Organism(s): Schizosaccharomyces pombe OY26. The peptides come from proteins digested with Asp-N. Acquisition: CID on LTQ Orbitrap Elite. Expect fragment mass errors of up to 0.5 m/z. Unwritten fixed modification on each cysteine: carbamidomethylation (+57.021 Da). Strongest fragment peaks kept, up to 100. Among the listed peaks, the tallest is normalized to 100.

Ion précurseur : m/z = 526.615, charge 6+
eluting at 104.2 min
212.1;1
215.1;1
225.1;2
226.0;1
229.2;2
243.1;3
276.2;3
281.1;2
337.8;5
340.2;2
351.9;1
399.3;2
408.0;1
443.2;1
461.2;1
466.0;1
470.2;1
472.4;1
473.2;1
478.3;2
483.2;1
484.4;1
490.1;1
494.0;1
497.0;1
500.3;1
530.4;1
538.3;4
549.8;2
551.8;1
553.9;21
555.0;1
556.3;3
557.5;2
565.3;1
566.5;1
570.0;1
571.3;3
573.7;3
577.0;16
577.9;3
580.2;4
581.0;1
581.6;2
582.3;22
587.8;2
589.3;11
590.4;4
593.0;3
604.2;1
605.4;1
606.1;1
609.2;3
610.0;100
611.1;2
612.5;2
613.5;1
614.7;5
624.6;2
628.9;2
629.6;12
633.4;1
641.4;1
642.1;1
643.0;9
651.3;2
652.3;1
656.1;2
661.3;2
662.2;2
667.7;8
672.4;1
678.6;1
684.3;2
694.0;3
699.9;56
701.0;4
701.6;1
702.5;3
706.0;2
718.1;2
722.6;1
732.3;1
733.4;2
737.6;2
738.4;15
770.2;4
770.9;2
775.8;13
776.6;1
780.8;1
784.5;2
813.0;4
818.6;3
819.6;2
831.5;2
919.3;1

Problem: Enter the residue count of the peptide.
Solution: Residue count: 27.

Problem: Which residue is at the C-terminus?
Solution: Lysine [K].

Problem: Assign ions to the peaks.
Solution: 243.1 -> y2-NH3 | 276.2 -> b2 | 538.3 -> y4 | 571.3 -> b5-H2O | 589.3 -> b5 | 590.4 -> b5 iso1 | 651.3 -> y5 | 699.9 -> y18^3 | 702.5 -> b6 | 770.2 -> y13^2 | 775.8 -> y20^3

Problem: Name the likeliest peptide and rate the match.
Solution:
* DCNKAIELDPNFAKAYVRKAQALFMLK [confident, 99%]

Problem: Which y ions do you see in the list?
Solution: y4, y5, y13, y18 and y20.

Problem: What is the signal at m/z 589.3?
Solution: m/z 589.3 corresponds to b5, i.e. the first 5 residues (DCNKA), charge 1+.

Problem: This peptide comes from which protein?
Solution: Heat shock protein sti1 homolog (sti1, Q9USI5), residues 455 to 481.

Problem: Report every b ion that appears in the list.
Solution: b2, b5 and b6.